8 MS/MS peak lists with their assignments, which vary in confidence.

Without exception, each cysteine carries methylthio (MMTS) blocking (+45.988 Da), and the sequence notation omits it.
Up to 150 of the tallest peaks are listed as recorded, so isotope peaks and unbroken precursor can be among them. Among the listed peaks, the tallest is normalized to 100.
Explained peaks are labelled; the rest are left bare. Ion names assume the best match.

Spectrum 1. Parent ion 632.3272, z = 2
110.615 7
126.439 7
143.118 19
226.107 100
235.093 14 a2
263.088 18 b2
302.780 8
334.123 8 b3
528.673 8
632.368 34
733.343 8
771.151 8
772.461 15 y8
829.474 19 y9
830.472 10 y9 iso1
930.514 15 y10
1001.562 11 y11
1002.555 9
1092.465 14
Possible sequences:
* CLATGPGIASTVK | 90%
Calculated monoisotopic mass: 1262.6363 Da; Mass error: +2.8 ppm; Bonds covered: 4 of 12; Neutral mass: 1262.640 Da; Order not shown by the fragments: C1-L2, P6-K13

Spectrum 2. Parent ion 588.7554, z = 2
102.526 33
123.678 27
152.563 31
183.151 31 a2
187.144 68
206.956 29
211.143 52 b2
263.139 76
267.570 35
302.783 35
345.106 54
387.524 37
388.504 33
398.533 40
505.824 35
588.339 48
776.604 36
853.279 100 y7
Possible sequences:
* LPLPCPECGR | 60%
* something else | 40%
Neutral mass: 1175.496 Da

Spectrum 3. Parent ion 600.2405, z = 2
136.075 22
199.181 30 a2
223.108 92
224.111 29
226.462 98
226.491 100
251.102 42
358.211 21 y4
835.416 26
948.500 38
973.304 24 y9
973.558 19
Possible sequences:
* ILDMCCAPGGK | 60%
* something else | 40%
Neutral mass: 1198.466 Da

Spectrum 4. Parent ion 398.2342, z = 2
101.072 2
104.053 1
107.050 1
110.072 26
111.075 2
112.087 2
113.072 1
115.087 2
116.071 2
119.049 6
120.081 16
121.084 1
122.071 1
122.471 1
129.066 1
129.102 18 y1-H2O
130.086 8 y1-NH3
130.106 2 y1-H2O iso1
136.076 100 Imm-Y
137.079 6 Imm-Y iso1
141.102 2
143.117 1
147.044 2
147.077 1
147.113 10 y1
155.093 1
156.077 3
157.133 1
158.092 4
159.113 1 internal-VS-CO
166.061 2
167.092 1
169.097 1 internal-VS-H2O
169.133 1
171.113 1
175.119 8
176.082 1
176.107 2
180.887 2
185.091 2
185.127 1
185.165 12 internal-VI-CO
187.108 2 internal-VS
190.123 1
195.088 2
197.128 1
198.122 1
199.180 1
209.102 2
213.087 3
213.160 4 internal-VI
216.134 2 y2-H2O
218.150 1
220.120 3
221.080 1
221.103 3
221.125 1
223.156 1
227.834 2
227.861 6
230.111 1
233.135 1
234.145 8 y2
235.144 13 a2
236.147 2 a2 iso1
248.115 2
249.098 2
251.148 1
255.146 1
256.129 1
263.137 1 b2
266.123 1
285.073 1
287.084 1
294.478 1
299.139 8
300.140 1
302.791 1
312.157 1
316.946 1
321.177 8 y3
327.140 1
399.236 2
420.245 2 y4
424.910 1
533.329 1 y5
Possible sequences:
* YVIVSSK | 98%
Calculated monoisotopic mass: 794.4538 Da; Mass error: +0.1 ppm; Bonds covered: 5 of 6; Neutral mass: 794.454 Da; Order not shown by the fragments: Y1-V2

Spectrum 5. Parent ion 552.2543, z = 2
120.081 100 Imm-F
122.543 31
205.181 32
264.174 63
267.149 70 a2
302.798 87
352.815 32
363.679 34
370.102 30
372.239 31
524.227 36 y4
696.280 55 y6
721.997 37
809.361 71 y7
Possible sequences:
* FFLGDLCSR | 90%
Calculated monoisotopic mass: 1102.4940 Da; Mass error: +0.1 ppm; Bonds covered: 3 of 8; Neutral mass: 1102.494 Da; Order not shown by the fragments: G4-D5, L6-R9

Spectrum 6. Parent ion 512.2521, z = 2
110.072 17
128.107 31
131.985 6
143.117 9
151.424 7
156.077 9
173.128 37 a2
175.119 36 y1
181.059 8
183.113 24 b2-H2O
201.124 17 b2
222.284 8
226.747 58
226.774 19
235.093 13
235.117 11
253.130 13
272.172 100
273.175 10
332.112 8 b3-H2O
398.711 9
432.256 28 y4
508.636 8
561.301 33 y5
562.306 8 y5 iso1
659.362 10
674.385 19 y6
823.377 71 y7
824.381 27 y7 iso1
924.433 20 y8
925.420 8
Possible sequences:
* VTCLESGLR | 99%
Calculated monoisotopic mass: 1022.4889 Da; Mass error: +0.7 ppm; Bonds covered: 6 of 8; Neutral mass: 1022.490 Da; Order not shown by the fragments: S6-L8

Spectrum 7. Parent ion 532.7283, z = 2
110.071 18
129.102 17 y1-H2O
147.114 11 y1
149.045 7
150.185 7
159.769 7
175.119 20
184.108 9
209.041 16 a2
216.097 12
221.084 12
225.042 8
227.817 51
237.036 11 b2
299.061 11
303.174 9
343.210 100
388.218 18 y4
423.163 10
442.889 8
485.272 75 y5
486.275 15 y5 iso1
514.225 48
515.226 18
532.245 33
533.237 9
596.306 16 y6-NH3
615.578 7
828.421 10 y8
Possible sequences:
* CSSQQPPGSK | 90%
Calculated monoisotopic mass: 1063.4427 Da; Mass error: -0.6 ppm; Bonds covered: 4 of 9; Neutral mass: 1063.442 Da; Order not shown by the fragments: C1-S2, S3-Q5, P7-S9

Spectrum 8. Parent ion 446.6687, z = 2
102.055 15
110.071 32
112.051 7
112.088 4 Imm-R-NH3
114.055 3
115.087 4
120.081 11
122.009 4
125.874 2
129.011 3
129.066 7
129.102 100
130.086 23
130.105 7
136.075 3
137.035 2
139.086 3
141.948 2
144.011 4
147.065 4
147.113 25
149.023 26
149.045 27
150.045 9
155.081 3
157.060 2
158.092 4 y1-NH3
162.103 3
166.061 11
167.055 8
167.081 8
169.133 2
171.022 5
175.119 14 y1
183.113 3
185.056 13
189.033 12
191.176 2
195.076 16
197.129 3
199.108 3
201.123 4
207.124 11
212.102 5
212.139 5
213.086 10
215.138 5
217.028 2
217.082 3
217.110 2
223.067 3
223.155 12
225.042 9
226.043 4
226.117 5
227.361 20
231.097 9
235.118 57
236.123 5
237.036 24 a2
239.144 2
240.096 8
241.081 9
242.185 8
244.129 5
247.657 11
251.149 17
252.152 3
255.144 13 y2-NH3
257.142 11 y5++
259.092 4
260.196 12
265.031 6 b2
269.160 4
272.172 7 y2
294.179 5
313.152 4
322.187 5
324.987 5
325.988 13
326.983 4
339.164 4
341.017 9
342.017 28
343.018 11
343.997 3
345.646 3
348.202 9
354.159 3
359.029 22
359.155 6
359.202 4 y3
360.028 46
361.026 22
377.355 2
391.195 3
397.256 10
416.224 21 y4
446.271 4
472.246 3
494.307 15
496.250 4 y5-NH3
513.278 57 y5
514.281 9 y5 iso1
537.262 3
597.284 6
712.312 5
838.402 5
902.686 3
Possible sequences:
* DCDPGSPR | 99%
Calculated monoisotopic mass: 891.3215 Da; Mass error: +1.5 ppm; Bonds covered: 6 of 7; Neutral mass: 891.323 Da; Order not shown by the fragments: D1-C2

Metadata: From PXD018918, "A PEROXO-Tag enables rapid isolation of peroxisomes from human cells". Sample species: Homo sapiens. Recorded for this sample: strain: HEK293T; material: whole-cell lysate; extract: none (whole-cell digest); pool: Control-PEROXO and HA-PEROXO cells combined, high pH fractionated. Proteins were cut into peptides with trypsin. Acquisition instrument: Q Exactive HF-X.